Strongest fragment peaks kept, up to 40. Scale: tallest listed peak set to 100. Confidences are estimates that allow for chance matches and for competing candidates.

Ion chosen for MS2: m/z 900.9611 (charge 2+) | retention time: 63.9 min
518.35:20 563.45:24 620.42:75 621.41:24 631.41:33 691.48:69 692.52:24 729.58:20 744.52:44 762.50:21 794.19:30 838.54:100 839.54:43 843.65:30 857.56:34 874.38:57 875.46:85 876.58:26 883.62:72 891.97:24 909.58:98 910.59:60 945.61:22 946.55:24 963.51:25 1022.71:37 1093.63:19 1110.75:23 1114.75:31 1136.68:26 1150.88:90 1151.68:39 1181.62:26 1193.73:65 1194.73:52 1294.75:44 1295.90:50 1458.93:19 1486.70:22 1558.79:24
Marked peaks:
563.45 → y5
620.42 → y6
621.41 → y6 M+1
691.48 → y7
692.52 → y7 M+1
729.58 → y14 2+
762.50 → b7-NH3
794.19 → y15 2+
838.54 → y8
839.54 → y8 M+1
875.46 → b8-NH3
876.58 → b8-NH3 M+1
891.97 → precursor-H2O 2+
909.58 → y9
910.59 → y9 M+1
945.61 → b9-H2O
946.55 → b9-NH3
963.51 → b9
1022.71 → y10
1093.63 → b10-NH3
1110.75 → b10
1136.68 → y11
1181.62 → b11
1193.73 → y12
1194.73 → y12 M+1
1294.75 → y13
1486.70 → b14
Peptide call: LTEYTGNIAFAGFTAPK, probability 0.99
Modified residues: none | Explained intensity: 67% | Cleavages seen: 12 of 16 | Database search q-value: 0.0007 | Source protein: Xylulose kinase (xylB, A0A1M5ZXK1) | Organism: Butyrivibrio fibrisolvens | Precursor neutral mass: 1799.908 Da

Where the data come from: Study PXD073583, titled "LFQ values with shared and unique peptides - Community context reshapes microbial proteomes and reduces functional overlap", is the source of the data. Proteolysis was carried out with trypsin. Fragmented using CID. The fragment scans are low resolution (about ±0.5 m/z).